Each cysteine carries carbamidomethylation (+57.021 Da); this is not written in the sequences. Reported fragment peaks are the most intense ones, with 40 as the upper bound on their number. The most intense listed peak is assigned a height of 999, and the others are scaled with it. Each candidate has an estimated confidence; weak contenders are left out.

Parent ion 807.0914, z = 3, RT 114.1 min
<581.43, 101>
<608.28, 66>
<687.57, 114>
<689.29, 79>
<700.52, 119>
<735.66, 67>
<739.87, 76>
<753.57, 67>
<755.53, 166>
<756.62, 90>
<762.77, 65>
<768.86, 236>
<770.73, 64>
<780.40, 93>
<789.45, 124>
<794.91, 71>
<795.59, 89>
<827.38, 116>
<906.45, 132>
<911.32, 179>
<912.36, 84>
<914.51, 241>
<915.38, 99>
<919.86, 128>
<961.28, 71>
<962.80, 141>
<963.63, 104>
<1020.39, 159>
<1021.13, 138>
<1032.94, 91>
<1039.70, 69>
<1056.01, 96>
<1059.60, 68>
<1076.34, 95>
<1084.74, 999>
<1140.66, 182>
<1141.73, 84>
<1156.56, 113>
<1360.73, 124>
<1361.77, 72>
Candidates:
1. DK[+8.0142]GADITK[+8.0142]VDGFNQSMDLLLSK[+8.0142] (almost certain)
Mods: a heavy SILAC label on K2, a heavy SILAC label on K8 and a heavy SILAC label on K22
Calculated mass: 2418.2527 Da
Neutral mass: 2418.252 Da
Fragment assignments:
581.43,y5
608.28,b6
753.57,b14(2+)
768.86,y21(3+)
827.38,y7
906.45,y16(2+)
914.51,y8
915.38,y8+i
919.86,b17(2+)
1020.39,y18(2+)
1032.94,b19(2+)
1056.01,y19(2+)
1059.60,b10
1084.74,y20(2+)
1156.56,y10
1360.73,y12
1361.77,y12+i

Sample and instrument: Biological source: Staphylococcus aureus subsp. aureus str. Newman. The digestion used trypsin. Fragmentation by CID. Fragments were measured at unit resolution, so match them within 0.5 m/z.